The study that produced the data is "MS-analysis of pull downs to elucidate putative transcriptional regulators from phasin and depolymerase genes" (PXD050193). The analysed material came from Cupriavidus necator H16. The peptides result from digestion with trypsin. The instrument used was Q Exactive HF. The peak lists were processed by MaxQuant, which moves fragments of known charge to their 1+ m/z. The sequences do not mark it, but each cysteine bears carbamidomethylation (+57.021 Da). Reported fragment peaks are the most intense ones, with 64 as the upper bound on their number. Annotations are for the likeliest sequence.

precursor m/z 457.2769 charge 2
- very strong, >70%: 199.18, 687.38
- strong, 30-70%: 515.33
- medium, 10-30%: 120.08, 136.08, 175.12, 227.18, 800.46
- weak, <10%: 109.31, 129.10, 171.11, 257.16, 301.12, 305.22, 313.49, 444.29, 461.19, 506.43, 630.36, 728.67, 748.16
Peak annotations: y1 +R at 175.12 | y4 +GIV at 444.29 | y5 +A at 515.33 | y6 +D at 630.36 | y7 +G at 687.38 | y8 +L at 800.46 | b2 +LL at 227.18 | y2-NH3 at 257.16 | a2 at 199.18 | int LG at 171.11 | int GDAG at 301.12
Rank 1: LLGDAGIVR, high, 99%
Chemical formula: C40H72N12O12
Theoretical neutral mass: 912.5393 Da
Precursor mass error: -0.0 ppm
Intensity explained: 81%
Bond coverage: 6 of 8
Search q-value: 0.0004
Taxon: Cupriavidus necator